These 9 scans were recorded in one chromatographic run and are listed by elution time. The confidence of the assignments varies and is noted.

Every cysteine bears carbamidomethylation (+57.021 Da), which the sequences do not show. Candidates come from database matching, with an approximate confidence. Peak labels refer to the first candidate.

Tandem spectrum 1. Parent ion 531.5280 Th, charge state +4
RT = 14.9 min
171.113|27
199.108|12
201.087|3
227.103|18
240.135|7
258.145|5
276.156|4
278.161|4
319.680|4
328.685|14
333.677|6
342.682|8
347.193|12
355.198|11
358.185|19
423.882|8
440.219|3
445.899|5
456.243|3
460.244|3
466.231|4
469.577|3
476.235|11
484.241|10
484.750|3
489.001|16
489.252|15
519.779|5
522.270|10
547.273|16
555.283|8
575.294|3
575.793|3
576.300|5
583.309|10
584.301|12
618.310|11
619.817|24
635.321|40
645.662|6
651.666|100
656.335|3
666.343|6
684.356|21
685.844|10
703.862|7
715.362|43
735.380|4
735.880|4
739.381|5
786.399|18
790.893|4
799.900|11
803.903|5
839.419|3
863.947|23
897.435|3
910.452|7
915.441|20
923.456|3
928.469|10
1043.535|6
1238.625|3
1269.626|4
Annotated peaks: b(2) at 171.11; internal TP at 199.11; internal EA at 201.09; internal PE at 227.10; internal APA at 240.14; y(2)-H2O at 258.15; y(2) at 276.16; y(3) at 347.19; internal PEK at 355.20; y(7)++ at 358.19; y(12)+++ at 423.88; internal TPEK at 456.24; y(4) at 476.24; internal PEKE at 484.24; y(18)++++ at 489.00; y(18)++++ isotope at 489.25; y(10)++ at 522.27; y(5) at 547.27; y(16)+++ at 576.30; internal PEKEV at 583.31; y(6) at 618.31; y(12)++ at 635.32; y(18)+++ at 651.67; internal PEKEVT at 684.36; y(13)++ at 685.84; y(7) at 715.36; y(14)++ at 735.38; y(14)++ isotope at 735.88; y(8) at 786.40; y(15)-H2O++ at 790.89; y(15)++ at 799.90; y(16)++ at 863.95; y(9)-H2O at 897.44; y(9) at 915.44; y(17)++ at 928.47; y(10) at 1043.54; y(12) at 1269.63
Hits:
1. AVPEKEVTPEKEAPAAEAEK: 99%

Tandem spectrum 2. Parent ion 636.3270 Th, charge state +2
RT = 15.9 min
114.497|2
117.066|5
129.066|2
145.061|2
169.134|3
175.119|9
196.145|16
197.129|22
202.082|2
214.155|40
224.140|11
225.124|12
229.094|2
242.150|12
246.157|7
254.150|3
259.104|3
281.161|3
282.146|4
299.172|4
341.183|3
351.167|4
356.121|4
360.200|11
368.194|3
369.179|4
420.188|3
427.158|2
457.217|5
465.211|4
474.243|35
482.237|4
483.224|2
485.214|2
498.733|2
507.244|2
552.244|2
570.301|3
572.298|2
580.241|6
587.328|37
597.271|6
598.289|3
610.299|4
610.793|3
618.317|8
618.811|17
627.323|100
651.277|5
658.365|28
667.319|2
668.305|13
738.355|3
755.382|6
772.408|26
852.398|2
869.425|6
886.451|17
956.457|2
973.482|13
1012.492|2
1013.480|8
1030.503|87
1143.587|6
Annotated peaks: internal GS-CO at 117.07; internal GS at 145.06; y(1) at 175.12; internal SN at 202.08; a(2) at 214.16; b(2)-H2O at 224.14; b(2)-NH3 at 225.12; internal NN at 229.09; b(2) at 242.15; y(2) at 246.16; internal GSN at 259.10; b(3)-H2O at 281.16; b(3)-NH3 at 282.15; b(3) at 299.17; y(3) at 360.20; b(4)-H2O at 368.19; b(4)-NH3 at 369.18; y(4)-NH3 at 457.22; y(4) at 474.24; b(5)-H2O at 482.24; b(5)-NH3 at 483.22; y(10)-NH3++ at 507.24; y(5)-NH3 at 570.30; y(11)++ at 572.30; y(5) at 587.33; prec-H2O++ at 627.32; y(6) at 658.37; b(7)-H2O at 667.32; b(7)-NH3 at 668.31; y(7)-NH3 at 755.38; y(7) at 772.41; y(8)-NH3 at 869.43; y(8) at 886.45; y(9)-NH3 at 956.46; y(9) at 973.48; y(10)-H2O at 1012.49; y(10)-NH3 at 1013.48; y(10) at 1030.50; y(11) at 1143.59
Hits:
1. QLGSNNALNNAR: 99%

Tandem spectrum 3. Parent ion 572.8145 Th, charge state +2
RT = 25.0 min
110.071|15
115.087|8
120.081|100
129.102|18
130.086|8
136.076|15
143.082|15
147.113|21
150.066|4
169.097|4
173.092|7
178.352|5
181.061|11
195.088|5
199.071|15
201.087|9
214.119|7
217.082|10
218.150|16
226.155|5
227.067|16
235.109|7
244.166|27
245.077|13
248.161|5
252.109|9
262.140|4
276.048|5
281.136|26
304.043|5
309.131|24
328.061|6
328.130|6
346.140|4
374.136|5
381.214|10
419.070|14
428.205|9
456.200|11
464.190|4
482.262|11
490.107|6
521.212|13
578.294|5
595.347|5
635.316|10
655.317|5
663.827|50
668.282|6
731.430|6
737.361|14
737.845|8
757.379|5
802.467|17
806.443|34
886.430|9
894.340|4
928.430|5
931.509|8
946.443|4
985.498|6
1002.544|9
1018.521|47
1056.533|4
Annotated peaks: a(2) at 115.09; y(1)-H2O at 129.10; y(1)-NH3 at 130.09; b(2) at 143.08; y(1) at 147.11; b(3) at 214.12; y(2) at 248.16; y(6) at 731.43; y(7) at 802.47; y(8) at 931.51; y(9) at 1002.54
Hits:
1. AAAEAEQLLTK: 90%
Apparently also in the isolation window: EDFGGGHPDPNLTYAK/3 at m/z 573.27, with y(2) at 218.15; b(2) at 245.08; y(3) at 381.21; y(4) at 482.26; y(5) at 595.35; y(7) at 806.44; y(9) at 1018.52

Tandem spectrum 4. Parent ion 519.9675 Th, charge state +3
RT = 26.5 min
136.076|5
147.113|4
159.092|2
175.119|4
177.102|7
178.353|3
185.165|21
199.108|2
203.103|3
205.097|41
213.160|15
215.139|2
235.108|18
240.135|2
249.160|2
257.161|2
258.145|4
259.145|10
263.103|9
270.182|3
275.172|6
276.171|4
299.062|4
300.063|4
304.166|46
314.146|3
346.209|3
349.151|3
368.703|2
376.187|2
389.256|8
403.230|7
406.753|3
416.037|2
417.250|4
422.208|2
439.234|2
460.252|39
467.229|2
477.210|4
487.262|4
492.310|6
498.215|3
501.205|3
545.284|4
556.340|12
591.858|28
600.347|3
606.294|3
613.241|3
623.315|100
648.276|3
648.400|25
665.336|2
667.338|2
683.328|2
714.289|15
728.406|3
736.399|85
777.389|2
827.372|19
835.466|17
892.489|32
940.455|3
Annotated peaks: y(1) at 175.12; a(2) at 235.11; b(2) at 263.10; b(3) at 376.19; y(9)++ at 492.31; y(10)++ at 556.34; y(11)++ at 591.86; y(12)++ at 648.40
Hits:
1. DFLAQGVRPSALKR: 90%
Apparently also in the isolation window: FGVIYGGAQK/2 at m/z 520.28, with y(1) at 147.11; b(2) at 205.10; y(2) at 275.17; b(3) at 304.17; y(3) at 346.21; y(4) at 403.23; b(4) at 417.25; y(5) at 460.25; y(6) at 623.32; y(7) at 736.40; y(8) at 835.47; y(9) at 892.49

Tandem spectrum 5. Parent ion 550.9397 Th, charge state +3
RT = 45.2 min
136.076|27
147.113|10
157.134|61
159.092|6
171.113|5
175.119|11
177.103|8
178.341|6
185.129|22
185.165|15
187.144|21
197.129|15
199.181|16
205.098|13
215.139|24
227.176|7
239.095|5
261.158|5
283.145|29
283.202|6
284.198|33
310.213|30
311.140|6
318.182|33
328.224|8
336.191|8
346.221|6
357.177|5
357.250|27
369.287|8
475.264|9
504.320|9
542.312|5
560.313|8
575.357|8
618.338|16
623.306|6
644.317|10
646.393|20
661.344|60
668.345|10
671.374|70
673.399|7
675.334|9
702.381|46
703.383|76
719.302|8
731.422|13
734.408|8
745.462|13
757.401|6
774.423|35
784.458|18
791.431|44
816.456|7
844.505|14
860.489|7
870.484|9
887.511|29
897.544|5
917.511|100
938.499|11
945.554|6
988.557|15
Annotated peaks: y(1) at 147.11; immonium W at 159.09; y(5) at 623.31; y(12)++ at 668.35
Hits:
1. EWAAEKEALEAFEK: 60%

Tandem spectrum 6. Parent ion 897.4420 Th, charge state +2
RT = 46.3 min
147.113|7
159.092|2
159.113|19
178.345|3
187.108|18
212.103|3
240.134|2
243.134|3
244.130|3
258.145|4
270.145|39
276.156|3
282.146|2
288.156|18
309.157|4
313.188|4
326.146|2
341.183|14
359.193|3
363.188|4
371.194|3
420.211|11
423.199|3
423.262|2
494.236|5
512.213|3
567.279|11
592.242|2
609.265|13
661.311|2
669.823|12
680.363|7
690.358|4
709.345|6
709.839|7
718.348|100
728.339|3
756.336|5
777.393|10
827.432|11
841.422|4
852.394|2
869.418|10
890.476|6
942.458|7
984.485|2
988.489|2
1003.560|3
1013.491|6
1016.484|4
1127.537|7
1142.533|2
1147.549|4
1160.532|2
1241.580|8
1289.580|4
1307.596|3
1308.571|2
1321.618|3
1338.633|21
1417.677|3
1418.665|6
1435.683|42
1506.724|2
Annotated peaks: y(1) at 147.11; a(2) at 159.11; b(2) at 187.11; internal PN at 212.10; y(2)-H2O at 258.15; b(3)-H2O at 270.15; y(2) at 276.16; b(3) at 288.16; internal PPN at 309.16; internal PNN at 326.15; b(4)-H2O at 341.18; b(4) at 359.19; y(3) at 363.19; y(4) at 420.21; internal PPNN at 423.20; internal PPNNA at 494.24; internal PNNAD at 512.21; y(5) at 567.28; internal PPNNAD at 609.27; y(12)-NH3++ at 661.31; y(12)++ at 669.82; y(6) at 680.36; y(13)-H2O++ at 709.35; y(13)-NH3++ at 709.84; y(13)++ at 718.35; y(7) at 827.43; y(8) at 942.46; y(9) at 1013.49; y(10) at 1127.54; y(11) at 1241.58; y(12)-NH3 at 1321.62; y(12) at 1338.63; y(13)-H2O at 1417.68; y(13)-NH3 at 1418.67; y(13) at 1435.68; y(14) at 1506.72
Hits:
1. SVTAPPNNADFLFGSEK: 99%

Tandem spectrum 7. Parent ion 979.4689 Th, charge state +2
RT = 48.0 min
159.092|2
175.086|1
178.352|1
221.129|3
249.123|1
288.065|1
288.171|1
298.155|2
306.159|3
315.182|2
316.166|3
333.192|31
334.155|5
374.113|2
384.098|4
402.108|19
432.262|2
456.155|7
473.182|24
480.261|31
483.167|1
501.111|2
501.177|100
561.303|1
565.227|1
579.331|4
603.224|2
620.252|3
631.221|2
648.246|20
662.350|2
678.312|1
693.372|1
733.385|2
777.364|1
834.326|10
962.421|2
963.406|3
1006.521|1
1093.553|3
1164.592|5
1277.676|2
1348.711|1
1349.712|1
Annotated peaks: immonium W at 159.09; a(2) at 221.13; b(2) at 249.12; y(3) at 432.26; y(4) at 561.30; y(5) at 662.35; y(6) at 733.39; y(9) at 1006.52; y(10) at 1093.55; y(11) at 1164.59; y(12) at 1277.68; y(13) at 1348.71; y(13) isotope at 1349.71
Hits:
1. TFGCGSAIASSSVATEWVK: 80%
2. TFGCGSAIASSSVATEVWK: 10%
These differ by one swap of neighbours.

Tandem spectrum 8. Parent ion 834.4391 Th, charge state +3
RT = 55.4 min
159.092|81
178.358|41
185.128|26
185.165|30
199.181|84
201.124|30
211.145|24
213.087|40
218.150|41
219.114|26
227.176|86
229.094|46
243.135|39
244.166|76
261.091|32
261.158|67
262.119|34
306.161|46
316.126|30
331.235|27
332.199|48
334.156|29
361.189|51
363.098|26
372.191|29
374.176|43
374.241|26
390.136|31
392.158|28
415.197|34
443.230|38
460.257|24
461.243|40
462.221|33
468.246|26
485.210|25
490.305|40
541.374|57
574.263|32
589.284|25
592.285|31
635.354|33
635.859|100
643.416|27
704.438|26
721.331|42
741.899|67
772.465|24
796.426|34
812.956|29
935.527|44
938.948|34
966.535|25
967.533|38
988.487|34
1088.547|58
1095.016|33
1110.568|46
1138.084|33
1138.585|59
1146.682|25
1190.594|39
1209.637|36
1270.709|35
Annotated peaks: a(2) at 199.18; y(2)-NH3 at 201.12; y(2) at 218.15; b(2) at 227.18; y(3) at 331.24; y(16)++ at 938.95; y(17)++ at 988.49; y(19)++ at 1088.55; y(20)++ at 1138.08; y(20)++ isotope at 1138.59
Hits:
1. LLVSLVTSYRYEGDEVNMTLAK: 90%

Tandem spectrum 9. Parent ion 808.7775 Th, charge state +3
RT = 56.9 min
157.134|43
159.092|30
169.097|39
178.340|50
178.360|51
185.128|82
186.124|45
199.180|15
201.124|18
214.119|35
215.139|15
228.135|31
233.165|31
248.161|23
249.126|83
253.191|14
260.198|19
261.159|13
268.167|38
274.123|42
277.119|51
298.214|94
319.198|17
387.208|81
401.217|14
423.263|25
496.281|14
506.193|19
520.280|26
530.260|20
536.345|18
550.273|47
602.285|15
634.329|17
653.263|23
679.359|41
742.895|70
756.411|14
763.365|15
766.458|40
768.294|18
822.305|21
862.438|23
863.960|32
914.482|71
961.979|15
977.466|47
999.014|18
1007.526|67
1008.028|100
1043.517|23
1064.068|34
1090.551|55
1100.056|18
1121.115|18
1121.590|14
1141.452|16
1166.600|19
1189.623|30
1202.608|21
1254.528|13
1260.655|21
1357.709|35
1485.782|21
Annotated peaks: a(2) at 157.13; immonium W at 159.09; b(2) at 185.13; y(2) at 248.16; b(3) at 298.21; y(3) at 319.20; y(14)++ at 742.90; y(16)++ at 863.96; y(17)++ at 914.48; y(18)-NH3++ at 999.01; y(18)++ at 1007.53; y(18)++ isotope at 1008.03; y(19)++ at 1064.07
Hits:
1. AILLWTLEPGERDALLANEATK: 90%

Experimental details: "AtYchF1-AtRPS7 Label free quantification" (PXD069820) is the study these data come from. Species: Arabidopsis thaliana. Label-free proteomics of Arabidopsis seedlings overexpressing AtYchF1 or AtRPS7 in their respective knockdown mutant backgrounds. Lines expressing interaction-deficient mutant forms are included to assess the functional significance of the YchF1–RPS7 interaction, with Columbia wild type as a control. Recorded for this sample: material: whole seedlings; time: 11 days old. The peptides result from digestion with trypsin. The mass spectrometer used was Orbitrap Fusion Lumos, with HCD as the fragmentation method.